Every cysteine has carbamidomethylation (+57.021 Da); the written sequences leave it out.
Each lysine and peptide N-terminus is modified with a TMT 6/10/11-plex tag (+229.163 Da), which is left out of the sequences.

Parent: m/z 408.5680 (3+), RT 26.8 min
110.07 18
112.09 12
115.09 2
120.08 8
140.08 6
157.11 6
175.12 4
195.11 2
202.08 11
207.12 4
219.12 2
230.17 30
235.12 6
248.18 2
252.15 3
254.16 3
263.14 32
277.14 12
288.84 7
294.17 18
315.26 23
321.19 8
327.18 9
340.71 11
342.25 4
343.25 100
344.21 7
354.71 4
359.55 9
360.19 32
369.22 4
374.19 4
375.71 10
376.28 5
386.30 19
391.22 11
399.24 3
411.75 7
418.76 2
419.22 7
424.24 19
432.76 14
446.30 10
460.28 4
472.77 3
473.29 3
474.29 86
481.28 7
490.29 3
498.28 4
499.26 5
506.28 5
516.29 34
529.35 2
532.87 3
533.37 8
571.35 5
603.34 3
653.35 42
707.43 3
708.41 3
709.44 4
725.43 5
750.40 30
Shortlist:
#1 LMPHRPPF | very strong
Chemical formula: C55[13C]4H91N14[15N]O11S
Monoisotopic mass: 1222.6848 Da
Precursor mass error: -2.1 ppm
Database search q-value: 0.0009
Termini: one end was not made by the enzyme
Order taken from the database: P7-F8
Assigned peaks:
110.07 18 immonium H
112.09 12 immonium R-NH3
115.09 2 ?
120.08 8 immonium F
140.08 6 ?
157.11 6 ?
175.12 4 ?
195.11 2 internal PP
202.08 11 ?
207.12 4 internal PH-CO
219.12 2 ?
230.17 30 intact tag
235.12 6 internal PH
248.18 2 ?
252.15 3 ?
254.16 3 internal RP
263.14 32 y2
277.14 12 ?
288.84 7 ?
294.17 18 internal HR
315.26 23 a1
321.19 8 ?
327.18 9 y5(2+)
340.71 11 ?
342.25 4 ?
343.25 100 b1
344.21 7 ?
354.71 4 b4(2+)
359.55 9 ?
360.19 32 y3
369.22 4 ?
374.19 4 ?
375.71 10 y6(2+)
376.28 5 ?
386.30 19 ?
391.22 11 internal PHR
399.24 3 ?
411.75 7 ?
418.76 2 ?
419.22 7 ?
424.24 19 b5-NH3(2+)
432.76 14 b5(2+)
446.30 10 a2
460.28 4 ?
472.77 3 b6-NH3(2+)
473.29 3 ?
474.29 86 b2
481.28 7 b6(2+)
490.29 3 ?
498.28 4 y4-H2O
499.26 5 y4-NH3
506.28 5 ?
516.29 34 y4
529.35 2 ?
532.87 3 ?
533.37 8 ?
571.35 5 b3
603.34 3 ?
653.35 42 y5
707.43 3 ?
708.41 3 b4
709.44 4 ?
725.43 5 ?
750.40 30 y6

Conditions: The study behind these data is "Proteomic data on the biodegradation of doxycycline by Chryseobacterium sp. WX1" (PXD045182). Biological source: Chryseobacterium sp. P567. Conditions of this sample: strain: WX1; material: cells; time: 24 h; medium: doxycycline degradation medium. Protease for the digest: trypsin. Which instrument and fragmentation? Orbitrap Exploris 480 and HCD.